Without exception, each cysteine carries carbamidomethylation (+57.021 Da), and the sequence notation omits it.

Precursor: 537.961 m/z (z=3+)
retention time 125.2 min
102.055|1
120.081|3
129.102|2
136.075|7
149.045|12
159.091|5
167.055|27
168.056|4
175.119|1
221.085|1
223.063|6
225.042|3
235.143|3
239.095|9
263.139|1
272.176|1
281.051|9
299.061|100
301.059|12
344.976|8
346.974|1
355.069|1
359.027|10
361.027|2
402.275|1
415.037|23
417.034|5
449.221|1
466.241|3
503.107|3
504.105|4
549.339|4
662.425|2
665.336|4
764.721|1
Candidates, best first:
1) KKPETPDSLESKPR (leaning)
2) VYWIATVIQAAGYR isolated at M+1 (doubtful)
Another sequence also explains some of the peaks.
Peak assignments under the best match:
175.119  y(1)
272.176  y(2)
466.241  y(8)++
129.102  b(2)++
235.143  y(4)-H2O++
102.055  imm E

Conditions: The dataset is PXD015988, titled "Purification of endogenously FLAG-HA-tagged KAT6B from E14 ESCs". Organism: Mus musculus. Recorded for this sample: strain: E14 embryonic stem cells; material: nuclear extract; genotype: endogenous N-terminal FLAG-HA-tagged Kat6b; treatment: FLAG affinity purification, bait KAT6B; extract: anti-FLAG pull-down eluate, in-gel trypsin digest. The proteins were cleaved with trypsin. Instrument used: Orbitrap Fusion Lumos. Fragmentation used: HCD.